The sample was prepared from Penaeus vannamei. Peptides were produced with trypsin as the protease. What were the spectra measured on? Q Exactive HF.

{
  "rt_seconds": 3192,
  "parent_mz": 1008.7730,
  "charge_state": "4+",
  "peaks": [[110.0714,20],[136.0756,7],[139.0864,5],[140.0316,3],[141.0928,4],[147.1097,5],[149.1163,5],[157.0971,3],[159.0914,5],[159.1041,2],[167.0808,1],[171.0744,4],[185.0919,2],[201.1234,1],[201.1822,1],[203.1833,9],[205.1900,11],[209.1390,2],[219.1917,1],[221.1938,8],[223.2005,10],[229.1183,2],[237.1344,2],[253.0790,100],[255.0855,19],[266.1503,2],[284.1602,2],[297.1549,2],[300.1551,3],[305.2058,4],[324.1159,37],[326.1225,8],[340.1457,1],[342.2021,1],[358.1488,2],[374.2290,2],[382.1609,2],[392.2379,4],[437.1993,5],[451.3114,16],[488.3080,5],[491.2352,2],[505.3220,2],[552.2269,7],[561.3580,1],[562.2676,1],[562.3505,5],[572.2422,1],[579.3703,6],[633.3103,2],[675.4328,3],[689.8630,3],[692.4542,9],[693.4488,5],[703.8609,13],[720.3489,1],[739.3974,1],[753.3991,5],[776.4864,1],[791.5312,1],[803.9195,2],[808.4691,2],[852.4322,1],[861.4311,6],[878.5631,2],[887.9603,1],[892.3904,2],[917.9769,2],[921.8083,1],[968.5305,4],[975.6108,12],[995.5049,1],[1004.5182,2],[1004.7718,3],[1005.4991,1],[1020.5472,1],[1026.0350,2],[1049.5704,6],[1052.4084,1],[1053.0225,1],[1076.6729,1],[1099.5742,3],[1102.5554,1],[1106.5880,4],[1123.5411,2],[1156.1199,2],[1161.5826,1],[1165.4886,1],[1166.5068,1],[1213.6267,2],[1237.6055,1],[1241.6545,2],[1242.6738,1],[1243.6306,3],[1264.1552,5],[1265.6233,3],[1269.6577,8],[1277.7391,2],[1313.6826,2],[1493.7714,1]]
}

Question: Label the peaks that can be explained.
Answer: 451.3114: y1 +K[+304.2054]; 693.4488: y3 +EL; 808.4691: y4 +D; 1020.5472: y6 +PD; 968.5305: y14(2+); 1026.0350: y15(2+) +D; 1099.5742: y16(2+) +F; 1156.1199: y17(2+) +L; 1213.6267: y18(2+) +D; 1264.1552: y19(2+) +T; 1313.6826: y20(2+) +V; 921.8083: y21(3+) +H; 392.2379: b1 +[+304.2054]-S; 505.3220: b2 +L; 562.3505: b3 +G; 675.4328: b4 +L; 776.4864: b5 +T; 1049.5704: b8 +SAD; 1106.5880: b9 +G; 1269.6577: b10 +Y; 703.8609: b11(2+) +H; 753.3991: b12(2+) +V; 803.9195: b13(2+) +T; 861.4311: b14(2+) +D; 917.9769: b15(2+) +L; 852.4322: b14-18(2+); 1004.5182: precursor-17(4+); 358.1488: int(GYH); 110.0714: immonium H; 136.0756: immonium Y; 1004.7718: precursor-17(4+) iso1

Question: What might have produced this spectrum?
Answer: {"[+304.2054]-SLGLTSADGYHVTDLFDNYNLGVVRPDDELK[+304.2054]": 0.99}

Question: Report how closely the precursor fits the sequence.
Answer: The m/z calculates to 1008.7757, so the error is -2.7 ppm.

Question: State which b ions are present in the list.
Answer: b1, b2, b3, b4, b5, b8, b9, b10, b11, b12, b13, b14 and b15.

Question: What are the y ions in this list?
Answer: y1, y3, y4, y6, y14, y15, y16, y17, y18, y19, y20 and y21.